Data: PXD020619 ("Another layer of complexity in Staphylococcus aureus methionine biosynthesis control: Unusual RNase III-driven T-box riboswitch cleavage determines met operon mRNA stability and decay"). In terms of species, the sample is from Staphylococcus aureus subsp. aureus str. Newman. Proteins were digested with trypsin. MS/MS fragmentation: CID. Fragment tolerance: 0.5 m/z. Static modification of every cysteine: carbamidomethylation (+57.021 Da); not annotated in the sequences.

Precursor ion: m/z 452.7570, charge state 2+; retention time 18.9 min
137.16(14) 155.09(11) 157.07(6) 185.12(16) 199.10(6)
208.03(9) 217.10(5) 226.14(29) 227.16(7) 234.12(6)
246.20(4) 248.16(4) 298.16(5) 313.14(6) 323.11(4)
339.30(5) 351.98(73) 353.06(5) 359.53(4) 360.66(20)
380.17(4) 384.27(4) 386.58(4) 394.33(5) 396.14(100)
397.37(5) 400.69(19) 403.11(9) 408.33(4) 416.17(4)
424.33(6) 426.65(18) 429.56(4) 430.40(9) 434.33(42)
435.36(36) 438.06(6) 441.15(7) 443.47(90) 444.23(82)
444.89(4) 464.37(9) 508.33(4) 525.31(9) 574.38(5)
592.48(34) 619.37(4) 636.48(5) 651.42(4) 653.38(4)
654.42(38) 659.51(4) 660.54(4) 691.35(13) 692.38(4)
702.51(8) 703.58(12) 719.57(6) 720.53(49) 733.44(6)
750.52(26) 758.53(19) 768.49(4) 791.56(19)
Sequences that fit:
- NK[+8.0142]EQLEK[+8.0142] (confidence 98%)
Chemical formula: C25[13C]12H65N7[15N]4O14
Calculated mass: 903.4996 Da
Precursor mass error: -0.2 ppm
Bonds covered: 4 of 6
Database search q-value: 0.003
Protein's organism: Staphylococcus aureus
Precursor neutral mass: 903.499 Da
Order not fixed by the main ion series: Q4-E6
Ion assignments:
* 155.09 = y(1)
* 525.31 = y(4)
* 654.42 = y(5)
* 396.14 = y(6)++
* 750.52 = b(6)
* 137.16 = y(1)-H2O
* 234.12 = b(2)-NH3
* 733.44 = b(6)-NH3
* 443.47 = precursor-H2O++